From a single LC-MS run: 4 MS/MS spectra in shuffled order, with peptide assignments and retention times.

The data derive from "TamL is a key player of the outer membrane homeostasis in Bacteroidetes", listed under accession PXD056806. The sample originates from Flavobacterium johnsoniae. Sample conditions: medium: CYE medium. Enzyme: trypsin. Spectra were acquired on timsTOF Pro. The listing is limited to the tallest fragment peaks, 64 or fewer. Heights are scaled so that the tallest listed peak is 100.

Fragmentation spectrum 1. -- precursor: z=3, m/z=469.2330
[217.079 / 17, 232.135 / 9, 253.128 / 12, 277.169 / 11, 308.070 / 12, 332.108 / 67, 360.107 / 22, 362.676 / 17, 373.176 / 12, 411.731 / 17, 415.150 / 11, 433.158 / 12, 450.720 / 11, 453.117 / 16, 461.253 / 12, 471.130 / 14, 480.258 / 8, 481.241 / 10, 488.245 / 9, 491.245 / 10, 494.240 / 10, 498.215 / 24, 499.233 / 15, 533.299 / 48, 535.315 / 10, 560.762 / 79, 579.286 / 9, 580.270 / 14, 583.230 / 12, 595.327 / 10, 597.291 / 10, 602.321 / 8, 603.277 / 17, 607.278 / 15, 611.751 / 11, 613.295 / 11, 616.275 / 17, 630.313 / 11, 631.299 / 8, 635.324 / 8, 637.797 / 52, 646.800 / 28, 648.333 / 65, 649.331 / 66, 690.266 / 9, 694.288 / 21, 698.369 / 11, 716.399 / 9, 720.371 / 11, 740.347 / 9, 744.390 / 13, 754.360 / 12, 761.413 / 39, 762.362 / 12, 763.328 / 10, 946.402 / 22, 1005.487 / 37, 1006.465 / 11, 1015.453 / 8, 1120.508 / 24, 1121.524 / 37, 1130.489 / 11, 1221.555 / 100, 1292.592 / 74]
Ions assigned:
533.299 y4
648.333 y5 +D
761.413 y6 +L
1005.487 y8 +DE
1120.508 y9 +D
560.762 y9^2
1221.555 y10 +T
1292.592 y11 +A
646.800 y11^2
630.313 y5-H2O
631.299 y5-NH3
744.390 y6-NH3
494.240 y8-H2O^2
637.797 y11-H2O^2
498.215 b5-H2O
740.347 b7-H2O
607.278 b11-H2O^2
217.079 internal TD
332.108 internal TDD
First choice: LATDDELDKETR
Probability: 0.99
Retention time: 19.2 min

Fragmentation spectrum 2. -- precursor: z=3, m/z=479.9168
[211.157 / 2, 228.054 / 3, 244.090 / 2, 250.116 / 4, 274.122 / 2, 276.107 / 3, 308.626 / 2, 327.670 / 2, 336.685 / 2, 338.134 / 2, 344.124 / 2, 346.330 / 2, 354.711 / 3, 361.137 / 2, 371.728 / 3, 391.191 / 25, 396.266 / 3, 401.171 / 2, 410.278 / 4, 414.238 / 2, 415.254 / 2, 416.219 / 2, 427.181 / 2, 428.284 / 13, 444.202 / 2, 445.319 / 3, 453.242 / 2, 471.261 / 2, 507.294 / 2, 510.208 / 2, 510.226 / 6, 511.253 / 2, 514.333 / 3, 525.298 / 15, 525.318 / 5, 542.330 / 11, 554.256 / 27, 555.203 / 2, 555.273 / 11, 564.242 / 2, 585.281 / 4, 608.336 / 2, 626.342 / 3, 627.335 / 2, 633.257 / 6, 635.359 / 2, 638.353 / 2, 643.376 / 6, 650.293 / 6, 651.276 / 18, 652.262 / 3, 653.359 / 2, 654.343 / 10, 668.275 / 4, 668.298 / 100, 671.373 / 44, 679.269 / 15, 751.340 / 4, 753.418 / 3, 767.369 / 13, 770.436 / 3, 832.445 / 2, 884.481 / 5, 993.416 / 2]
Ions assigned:
391.191 y3 +TDR
554.256 y4 +Y
668.298 y5 +N
767.369 y6 +V
555.273 y9^2 +VNE
428.284 b4
542.330 b5 +N
671.373 b6 +E
770.436 b7 +V
884.481 b8 +N
650.293 y5-H2O
651.276 y5-NH3
993.416 y8-NH3
410.278 b4-H2O
525.298 b5-NH3
653.359 b6-H2O
654.343 b6-NH3
753.418 b7-NH3
514.333 a5
643.376 a6
244.090 internal NE
First choice: KVTVNEVNYTDR
Probability: 0.99
Retention time: 21.5 min

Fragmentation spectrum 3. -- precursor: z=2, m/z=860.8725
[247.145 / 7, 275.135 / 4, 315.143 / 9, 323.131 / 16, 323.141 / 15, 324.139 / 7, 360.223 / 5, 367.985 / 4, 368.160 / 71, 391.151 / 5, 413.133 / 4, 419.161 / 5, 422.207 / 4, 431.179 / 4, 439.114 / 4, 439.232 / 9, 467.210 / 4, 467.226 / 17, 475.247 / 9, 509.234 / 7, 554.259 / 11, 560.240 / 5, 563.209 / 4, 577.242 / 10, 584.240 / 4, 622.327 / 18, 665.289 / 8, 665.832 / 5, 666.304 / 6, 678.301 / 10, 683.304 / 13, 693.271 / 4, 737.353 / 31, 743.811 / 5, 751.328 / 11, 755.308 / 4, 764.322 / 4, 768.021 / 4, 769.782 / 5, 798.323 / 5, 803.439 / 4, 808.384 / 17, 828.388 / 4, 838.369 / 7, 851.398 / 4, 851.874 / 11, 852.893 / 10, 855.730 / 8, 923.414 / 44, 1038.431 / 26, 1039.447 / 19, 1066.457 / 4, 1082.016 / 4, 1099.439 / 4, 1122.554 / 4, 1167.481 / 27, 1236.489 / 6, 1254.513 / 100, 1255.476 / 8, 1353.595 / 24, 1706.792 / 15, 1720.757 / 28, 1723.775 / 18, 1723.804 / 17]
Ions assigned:
360.223 y3 +NVK
475.247 y4 +D
622.327 y5 +F
737.353 y6 +D
808.384 y7 +A
923.414 y8 +D
1038.431 y9 +D
1167.481 y10 +E
584.240 y10^2
1254.513 y11 +S
1353.595 y12 +V
368.160 b3 +GYF
467.226 b4 +V
554.259 b5 +S
683.304 b6 +E
798.323 b7 +D
1099.439 b10 +DAD
1236.489 y11-H2O
665.289 b6-H2O
439.232 a4
851.874 precursor-H2O^2
247.145 internal FV
431.179 internal VSED
First choice: GYFVSEDDADFDNVK
Probability: 0.99
Retention time: 58.5 min

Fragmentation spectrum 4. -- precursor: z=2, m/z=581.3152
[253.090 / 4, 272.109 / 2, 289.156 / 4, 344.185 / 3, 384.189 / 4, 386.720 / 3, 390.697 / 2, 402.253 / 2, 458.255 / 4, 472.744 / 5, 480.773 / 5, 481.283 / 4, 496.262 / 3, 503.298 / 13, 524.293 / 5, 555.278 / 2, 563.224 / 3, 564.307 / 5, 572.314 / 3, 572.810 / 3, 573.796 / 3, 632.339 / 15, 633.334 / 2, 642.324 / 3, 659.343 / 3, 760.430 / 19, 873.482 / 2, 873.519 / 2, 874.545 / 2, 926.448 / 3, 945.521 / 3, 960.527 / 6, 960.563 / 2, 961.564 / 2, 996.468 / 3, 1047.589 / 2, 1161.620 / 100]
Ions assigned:
289.156 y2 +NR
402.253 y3 +L
503.298 y4 +T
632.339 y5 +E
760.430 y6 +K
873.519 y7 +L
960.563 y8 +S
480.773 y8^2
1047.589 y9 +S
524.293 y9^2
659.343 b6
873.482 b8 +TL
384.189 b4-H2O
642.324 b6-NH3
572.314 precursor-H2O^2
572.810 precursor-NH3^2
344.185 internal ETL
961.564 y8+i
First choice: NSSLKETLNR
Probability: 0.99
Retention time: 13.8 min